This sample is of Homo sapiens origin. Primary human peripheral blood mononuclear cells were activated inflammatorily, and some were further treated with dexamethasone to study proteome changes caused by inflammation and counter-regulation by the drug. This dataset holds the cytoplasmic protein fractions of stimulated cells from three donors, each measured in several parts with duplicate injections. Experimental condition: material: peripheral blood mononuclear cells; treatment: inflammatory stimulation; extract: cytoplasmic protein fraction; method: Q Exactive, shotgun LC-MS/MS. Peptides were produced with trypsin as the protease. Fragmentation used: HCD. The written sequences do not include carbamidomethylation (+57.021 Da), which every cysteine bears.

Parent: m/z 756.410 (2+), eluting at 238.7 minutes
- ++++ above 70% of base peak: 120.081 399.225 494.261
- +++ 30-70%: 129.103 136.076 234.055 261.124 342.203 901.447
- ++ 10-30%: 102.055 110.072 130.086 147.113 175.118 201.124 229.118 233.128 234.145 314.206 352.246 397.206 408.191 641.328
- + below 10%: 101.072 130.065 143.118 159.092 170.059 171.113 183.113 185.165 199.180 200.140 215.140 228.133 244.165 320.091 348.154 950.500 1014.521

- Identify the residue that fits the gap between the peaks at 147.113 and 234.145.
  The distance between the peaks is 87.032, which fits the residue mass of serine (S), 87.032.

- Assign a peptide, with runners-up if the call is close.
  N(+0.98)IIGVIPYFPYSK
Match probability: 0.99
Alternatives: none close

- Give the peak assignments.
  Imm-F (120.081) | y4 (494.261) | b4 (399.225) | b3 (342.203) | Imm-Y (136.076) | y1-H2O (129.103) | y7 (901.447) | internal PY (261.124) | y2 (234.145) | internal PY-CO (233.128) | y5 (641.328) | internal PYF (408.191) | y1 (147.113) | b2 (229.118) | a2 (201.124) | a3 (314.206) | y1-NH3 (130.086) | y3 (397.206) | internal PYS (348.154) | internal IG-CO (143.118) | internal IG (171.113)

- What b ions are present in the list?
  b2, b3 and b4.

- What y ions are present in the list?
  y1, y2, y3, y4, y5 and y7.

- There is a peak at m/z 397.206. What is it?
  The peak at m/z 397.206 comes from y3, that is, the last 3 residues (YSK), charge 1+.

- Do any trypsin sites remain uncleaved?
  None present.